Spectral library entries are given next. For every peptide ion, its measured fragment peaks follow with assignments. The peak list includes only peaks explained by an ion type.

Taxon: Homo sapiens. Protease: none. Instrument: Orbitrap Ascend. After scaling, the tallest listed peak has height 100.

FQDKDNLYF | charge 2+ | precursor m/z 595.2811
120.0808=64% = imm. F
136.0758=100% = imm. Y
166.0864=24% = y1
276.1353=14% = b2
329.1503=12% = y2
391.1626=6% = b3
748.3246=10% = b6
861.4083=40% = b7
914.4289=11% = y7
1024.4816=6% = b8
Chance of being right: 0.99

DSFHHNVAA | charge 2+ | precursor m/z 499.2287
110.0713=3% = imm. H
120.0809=4% = imm. F
161.0923=6% = y2
171.1130=6% = int. VA
175.0716=2% = a2
446.1918=2% = b8-NH3++
459.1989=1% = a4
487.1951=4% = b4
488.2362=1% = int. HHNV
490.7160=1% = parent-NH3++
536.2386=1% = int. FHHN
596.2561=4% = a5
624.2528=11% = b5
648.3228=2% = y6
710.3021=9% = a6
720.2864=5% = b6-H2O
738.2963=87% = b6
795.3895=1% = y7
809.3701=100% = a7
819.3559=6% = b7-H2O
837.3646=72% = b7
908.4003=25% = b8
997.4468=9% = parent
Chance of being right: 0.99

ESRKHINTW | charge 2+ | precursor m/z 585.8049
110.0712=3% = imm. H
159.0911=1% = imm. W
205.0972=1% = y1
306.1456=5% = y2
403.1624=1% = y3-NH3
420.1874=1% = y3
466.2429=2% = int. HINT
501.2780=3% = b4
610.3417=1% = a5
620.3276=2% = b5-H2O
638.3351=4% = b5
670.3330=1% = y5
723.4258=3% = a6
751.4213=8% = b6
848.4387=1% = b7-NH3
865.4612=4% = b7
948.5026=13% = b8-H2O
966.5089=7% = b8
1041.5553=4% = y8
1170.5963=100% = parent
Chance of being right: 0.99

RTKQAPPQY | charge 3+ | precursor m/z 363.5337
136.0759=100% = imm. Y
182.0817=29% = y1
293.1136=11% = y2-NH3
557.3539=24% = a5
585.3477=65% = b5
654.4051=90% = a6
665.3750=20% = b6-NH3
682.3986=92% = b6
751.4594=23% = a7
779.4539=17% = b7
879.5204=19% = a8
907.5106=10% = b8
Chance of being right: 0.99

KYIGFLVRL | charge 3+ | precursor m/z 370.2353
114.0915=3% = y1-H2O
120.0808=100% = imm. F
132.1023=4% = y1
136.0757=17% = imm. Y
271.1760=6% = y2-NH3
288.2032=6% = y2
334.1760=4% = int. YIG
387.2717=76% = y3
444.2615=3% = b4-H2O
462.2708=23% = b4
500.3560=40% = y4
581.3439=6% = a5
609.3421=18% = b5
647.4280=3% = y5
Chance of being right: 0.99